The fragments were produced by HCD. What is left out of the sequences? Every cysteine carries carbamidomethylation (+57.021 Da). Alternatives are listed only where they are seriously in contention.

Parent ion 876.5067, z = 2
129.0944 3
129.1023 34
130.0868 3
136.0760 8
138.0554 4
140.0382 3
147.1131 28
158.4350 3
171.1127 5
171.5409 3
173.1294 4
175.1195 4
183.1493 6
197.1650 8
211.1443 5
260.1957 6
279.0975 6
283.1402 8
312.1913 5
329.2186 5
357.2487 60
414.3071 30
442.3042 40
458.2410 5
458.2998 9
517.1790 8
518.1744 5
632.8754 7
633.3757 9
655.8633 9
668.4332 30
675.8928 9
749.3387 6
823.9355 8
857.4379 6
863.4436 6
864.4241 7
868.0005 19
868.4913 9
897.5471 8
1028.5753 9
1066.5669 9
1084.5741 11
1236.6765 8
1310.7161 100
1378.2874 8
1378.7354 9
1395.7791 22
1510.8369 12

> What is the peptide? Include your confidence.
KISLPGQMAGTPITPLK, high

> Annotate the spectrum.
[(147.11, "y_1 +K"), (260.20, "y_2 +L"), (357.25, "y_3 +P"), (458.30, "y_4 +T"), (668.43, "y_6 +PI"), (897.55, "y_9 +AGT"), (1028.58, "y_10 +M"), (1310.72, "y_13 +PGQ"), (655.86, "y_13 2+"), (1510.84, "y_15 +SL"), (329.22, "b_3 +KIS"), (442.30, "b_4 +L"), (1084.57, "b_11"), (1395.78, "b_14 +PIT"), (129.10, "y_1-H2O"), (130.09, "y_1-NH3"), (312.19, "b_3-NH3"), (1066.57, "b_11-H2O"), (1378.74, "b_14-NH3"), (414.31, "a_4"), (868.00, "p-NH3 2+"), (183.15, "internal-LP-CO"), (211.14, "internal-LP"), (283.14, "internal-PGQ")]